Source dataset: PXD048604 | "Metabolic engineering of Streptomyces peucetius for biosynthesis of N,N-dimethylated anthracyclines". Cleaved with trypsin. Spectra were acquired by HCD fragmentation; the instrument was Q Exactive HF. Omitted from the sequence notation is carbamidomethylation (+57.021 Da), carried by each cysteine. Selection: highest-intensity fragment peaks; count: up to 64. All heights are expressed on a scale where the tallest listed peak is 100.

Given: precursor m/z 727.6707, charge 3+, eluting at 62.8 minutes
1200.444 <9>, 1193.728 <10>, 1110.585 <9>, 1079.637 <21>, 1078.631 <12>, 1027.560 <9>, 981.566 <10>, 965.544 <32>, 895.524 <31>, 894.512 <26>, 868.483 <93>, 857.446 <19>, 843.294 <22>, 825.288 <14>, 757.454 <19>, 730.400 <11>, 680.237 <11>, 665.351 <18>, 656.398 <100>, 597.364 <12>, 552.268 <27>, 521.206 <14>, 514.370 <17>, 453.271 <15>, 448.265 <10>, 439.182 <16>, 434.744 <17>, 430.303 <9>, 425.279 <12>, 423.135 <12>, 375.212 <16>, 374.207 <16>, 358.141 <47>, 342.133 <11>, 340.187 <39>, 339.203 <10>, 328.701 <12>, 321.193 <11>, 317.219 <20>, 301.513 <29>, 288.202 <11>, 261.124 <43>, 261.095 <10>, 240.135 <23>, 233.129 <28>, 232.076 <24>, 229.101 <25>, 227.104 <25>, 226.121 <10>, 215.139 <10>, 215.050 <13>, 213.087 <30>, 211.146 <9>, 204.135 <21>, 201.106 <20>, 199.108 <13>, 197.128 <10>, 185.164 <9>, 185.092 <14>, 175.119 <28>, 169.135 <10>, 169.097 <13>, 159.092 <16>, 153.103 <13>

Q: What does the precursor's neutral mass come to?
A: 2179.990 Da; that is (m/z − 1.00728) times 3.

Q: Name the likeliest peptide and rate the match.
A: ACFDGEYPMELPDPELLGK, 99%

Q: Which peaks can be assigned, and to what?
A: 204.135 is y2 | 317.219 is y3 | 430.303 is y4 | 656.398 is y6 | 328.701 is y6 2+ | 868.483 is y8 | 434.744 is y8 2+ | 981.566 is y9 | 232.076 is b2 | 680.237 is b6 | 843.294 is b7 | 1200.444 is b10 | 825.288 is b7-H2O | 340.187 is int ELP | 342.133 is int DPE | 358.141 is int PME | 423.135 is int CFD | 439.182 is int PDPE | 453.271 is int PELL | 521.206 is int EYPM | 552.268 is int PDPEL | 665.351 is int PDPELL

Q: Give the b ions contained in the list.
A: b2, b6, b7 and b10.